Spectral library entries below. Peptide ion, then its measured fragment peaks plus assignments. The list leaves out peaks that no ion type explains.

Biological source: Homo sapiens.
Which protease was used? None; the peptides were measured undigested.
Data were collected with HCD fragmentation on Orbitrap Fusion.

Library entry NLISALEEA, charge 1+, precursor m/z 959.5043
1. 200.139/1.00 <a2>
2. 228.134/0.66 <b2>
3. 341.219/0.38 <b3>
4. 410.239/0.11 <b4-18>
5. 481.277/0.22 <b5-18>
6. 499.288/0.20 <b5>
7. 612.372/0.22 <b6>
8. 619.293/0.14 <y6>
9. 741.418/0.10 <b7>
10. 870.458/0.09 <b8>
Probability: 99%

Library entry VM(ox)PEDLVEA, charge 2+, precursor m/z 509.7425
1. 84.044/0.28 <imm(E-18)>
2. 86.096/0.58 <imm(L/I)>
3. 90.055/0.26 <y1>
4. 102.055/0.45 <imm(E)>
5. 104.053/0.09 <imm(M)>
6. 201.087/1.00 <y2-18>
7. 219.098/0.36 <y2>
8. 247.111/0.16 <b2>
9. 318.166/0.04 <y3>
10. 328.187/0.02 <int(DLV)>
11. 342.130/0.51 <int(PED)>
12. 374.138/0.03 <int(M(ox)PE)>
13. 455.214/0.20 <int(PEDL)>
14. 473.207/0.03 <b4>
15. 489.165/0.05 <int(M(ox)PED)>
16. 500.736/0.03 <precursor-18^2+>
17. 554.282/0.13 <int(PEDLV)>
18. 570.224/0.04 <b5-18>
19. 588.234/0.12 <b5>
20. 637.320/0.12 <b6-64>
21. 673.323/0.05 <a6>
22. 683.312/0.07 <b6-18>
23. 701.318/0.70 <b6>
24. 736.387/0.07 <b7-64>
25. 782.375/0.07 <b7-18>
26. 800.386/0.93 <b7>
27. 929.428/0.08 <b8>
Probability: 99%

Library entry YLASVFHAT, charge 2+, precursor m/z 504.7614
1. 86.096/0.53 <imm(L/I)>
2. 102.055/0.02 <y1-18>
3. 110.071/0.32 <imm(H)>
4. 120.081/0.09 <imm(F)>
5. 136.076/1.00 <imm(Y)>
6. 157.133/0.03 <int(LA-28)>
7. 159.076/0.02 <int(AS)>
8. 159.113/0.03 <int(SV-28)>
9. 181.108/0.03 <int(HA-28)>
10. 185.128/0.03 <int(LA)>
11. 187.108/0.02 <int(SV)>
12. 209.103/0.11 <int(HA)>
13. 249.160/0.64 <a2>
14. 257.140/0.04 <int(FH-28)>
15. 277.155/0.35 <b2>
16. 285.135/0.10 <int(FH)>
17. 310.151/0.03 <y3-18>
18. 328.162/0.12 <y3>
19. 348.192/0.07 <b3>
20. 356.172/0.04 <int(FHA)>
21. 384.204/0.02 <int(VFH)>
22. 435.224/0.01 <b4>
23. 471.235/0.02 <int(SVFH)>
24. 475.230/0.09 <y4>
25. 495.757/0.02 <precursor-18^2+>
26. 574.299/0.04 <y5>
27. 661.331/0.13 <y6>
28. 714.357/0.04 <y7-18>
29. 732.367/0.58 <y7>
30. 845.451/0.05 <y8>
Probability: 99%